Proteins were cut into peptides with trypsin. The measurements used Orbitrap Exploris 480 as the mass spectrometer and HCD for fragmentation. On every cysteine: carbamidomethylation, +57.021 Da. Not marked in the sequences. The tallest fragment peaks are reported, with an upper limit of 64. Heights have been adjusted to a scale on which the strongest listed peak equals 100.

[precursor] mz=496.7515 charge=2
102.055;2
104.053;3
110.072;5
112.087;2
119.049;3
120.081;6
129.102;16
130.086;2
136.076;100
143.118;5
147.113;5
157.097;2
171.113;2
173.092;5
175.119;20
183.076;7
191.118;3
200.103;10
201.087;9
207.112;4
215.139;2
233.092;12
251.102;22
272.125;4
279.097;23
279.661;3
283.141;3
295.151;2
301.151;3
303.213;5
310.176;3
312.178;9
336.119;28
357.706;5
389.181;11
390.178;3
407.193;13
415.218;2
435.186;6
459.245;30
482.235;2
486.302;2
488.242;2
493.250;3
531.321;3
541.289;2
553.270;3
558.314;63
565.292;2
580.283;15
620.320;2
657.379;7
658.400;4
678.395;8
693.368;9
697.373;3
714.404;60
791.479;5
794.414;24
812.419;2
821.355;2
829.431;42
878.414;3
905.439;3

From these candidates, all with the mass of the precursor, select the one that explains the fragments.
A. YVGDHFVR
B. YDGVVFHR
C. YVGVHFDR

Chosen: B (YDGVVFHR). The number of matched b and y ions is 6 for A, 13 for B and 3 for C.

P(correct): 0.99
Annotated peaks: {"y1+": 175.119, "y2+": 312.178, "y3+": 459.245, "y4+": 558.314, "y4++": 279.661, "y5+": 657.379, "y6+": 714.404, "y6++": 357.706, "y7+": 829.431, "y7++": 415.218, "b2+": 279.097, "b3+": 336.119, "b4+": 435.186, "y2-NH3+": 295.151, "y4-NH3+": 541.289, "y6-NH3+": 697.373, "a2+": 251.102, "a4+": 407.193, "p-NH3++": 488.242, "internal GV-CO": 129.102, "internal GV": 157.097, "internal DGV": 272.125, "Imm-H": 110.072, "Imm-R-NH3": 112.087, "Imm-F": 120.081, "Imm-Y": 136.076}